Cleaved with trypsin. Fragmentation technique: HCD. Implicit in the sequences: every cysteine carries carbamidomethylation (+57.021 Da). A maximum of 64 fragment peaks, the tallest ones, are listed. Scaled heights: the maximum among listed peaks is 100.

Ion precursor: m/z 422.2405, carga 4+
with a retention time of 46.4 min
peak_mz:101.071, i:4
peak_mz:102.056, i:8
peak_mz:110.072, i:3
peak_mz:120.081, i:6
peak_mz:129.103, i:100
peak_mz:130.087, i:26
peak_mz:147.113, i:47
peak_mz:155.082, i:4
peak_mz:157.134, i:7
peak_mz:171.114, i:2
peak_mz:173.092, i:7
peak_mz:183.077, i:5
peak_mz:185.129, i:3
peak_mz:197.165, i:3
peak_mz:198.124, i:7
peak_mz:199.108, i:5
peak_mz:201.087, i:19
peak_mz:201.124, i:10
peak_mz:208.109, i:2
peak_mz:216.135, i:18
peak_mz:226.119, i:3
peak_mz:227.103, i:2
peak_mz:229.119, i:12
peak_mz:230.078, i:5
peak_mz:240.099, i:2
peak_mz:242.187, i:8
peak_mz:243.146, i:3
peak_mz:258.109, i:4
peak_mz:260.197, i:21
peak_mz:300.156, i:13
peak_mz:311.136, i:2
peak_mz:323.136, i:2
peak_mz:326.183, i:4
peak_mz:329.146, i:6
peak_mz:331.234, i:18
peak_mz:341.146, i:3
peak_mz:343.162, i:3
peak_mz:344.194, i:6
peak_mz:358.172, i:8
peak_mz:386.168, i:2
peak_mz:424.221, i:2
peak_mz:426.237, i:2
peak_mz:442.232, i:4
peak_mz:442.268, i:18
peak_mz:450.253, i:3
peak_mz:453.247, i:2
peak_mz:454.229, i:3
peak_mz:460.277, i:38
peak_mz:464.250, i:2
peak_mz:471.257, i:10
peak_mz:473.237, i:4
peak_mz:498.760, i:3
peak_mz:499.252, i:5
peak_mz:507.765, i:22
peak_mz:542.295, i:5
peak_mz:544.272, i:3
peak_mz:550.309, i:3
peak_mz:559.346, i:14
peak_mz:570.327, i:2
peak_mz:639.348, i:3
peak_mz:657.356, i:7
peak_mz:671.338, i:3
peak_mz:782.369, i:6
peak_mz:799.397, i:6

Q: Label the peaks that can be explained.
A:
147.113 → y(1) +K
260.197 → y(2) +L
331.234 → y(3) +A
460.277 → y(4) +E
559.346 → y(5) +V
216.135 → b(2) +SK
344.194 → b(3) +Q
473.237 → b(4) +E
544.272 → b(5) +A
657.356 → b(6) +L
450.253 → b(8)(2+) +KN
507.765 → b(9)(2+) +D
129.103 → y(1)-H2O
130.087 → y(1)-NH3
242.187 → y(2)-H2O
442.268 → y(4)-H2O
198.124 → b(2)-H2O
199.108 → b(2)-NH3
326.183 → b(3)-H2O
639.348 → b(6)-H2O
498.760 → b(9)-H2O(2+)
499.252 → b(9)-NH3(2+)
157.134 → int(AL-CO)
173.092 → int(EA-CO)
183.077 → int(EA-H2O)
185.129 → int(AL)
201.087 → int(EA)
201.124 → int(DL-CO)
229.119 → int(DL)
230.078 → int(ND)
240.099 → int(QE-H2O)
243.146 → int(KN)
258.109 → int(QE)
300.156 → int(VEA)
311.136 → int(QEA-H2O)
329.146 → int(QEA)
343.162 → int(NDL)
358.172 → int(KND)
442.232 → int(QEAL)
471.257 → int(LKND)
101.071 → Imm-Q
102.056 → Imm-E

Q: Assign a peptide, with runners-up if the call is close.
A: SKQEALKNDLVEALK
P(correct): 99%

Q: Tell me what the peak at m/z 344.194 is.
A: The peak at m/z 344.194 is assigned to b(3), which represents the first 3 residues (SKQ), charge 1+.